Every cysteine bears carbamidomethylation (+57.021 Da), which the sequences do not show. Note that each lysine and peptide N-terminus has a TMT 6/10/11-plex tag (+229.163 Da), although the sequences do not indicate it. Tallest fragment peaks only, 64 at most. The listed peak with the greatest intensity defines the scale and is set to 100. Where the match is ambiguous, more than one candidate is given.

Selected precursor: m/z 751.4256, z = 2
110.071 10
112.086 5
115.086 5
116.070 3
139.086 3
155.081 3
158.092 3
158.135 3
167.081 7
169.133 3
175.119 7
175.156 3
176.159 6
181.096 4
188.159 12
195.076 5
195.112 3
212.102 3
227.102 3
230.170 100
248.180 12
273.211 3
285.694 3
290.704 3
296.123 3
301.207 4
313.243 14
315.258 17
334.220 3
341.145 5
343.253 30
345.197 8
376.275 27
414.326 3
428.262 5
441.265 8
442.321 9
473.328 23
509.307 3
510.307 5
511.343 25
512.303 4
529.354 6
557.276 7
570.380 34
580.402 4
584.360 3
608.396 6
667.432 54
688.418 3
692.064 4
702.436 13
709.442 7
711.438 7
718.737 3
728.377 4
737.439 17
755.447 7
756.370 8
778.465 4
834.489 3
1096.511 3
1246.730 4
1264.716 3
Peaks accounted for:
195.112	PP internal
227.102	PE internal
230.170	whole tag
315.258	a1
334.220	y4++
343.253	b1
376.275	y1
414.326	a2
442.321	b2
473.328	y2
511.343	b3-H3PO4
570.380	y3
608.396	b4-H3PO4
667.432	y4
702.436	parent-H3PO4++
737.439	b5-H3PO4
778.465	y5-H2O
834.489	b6-H3PO4
Hits:
#1 LVS(+79.97)PEPPPK, probability 99%
Calculated monoisotopic mass: 1500.8359 Da
Error: +0.5 ppm
Intensity explained: 61%
Protein: Band 4.1-like protein 1 (EPB41L1, Q9H4G0)
Protein positions: 376-384
Protein's organism: Homo sapiens
Precursor neutral mass: 1500.837 Da
Order taken from the database: S3-E5

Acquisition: The sample is from Homo sapiens. Sample conditions: material: biliary tract cancer cells; strain: KKU-100; time: 30 min; extract: Fe(III)-IMAC phosphopeptide enrichment. Digested with trypsin. The peptides were measured on Q Exactive.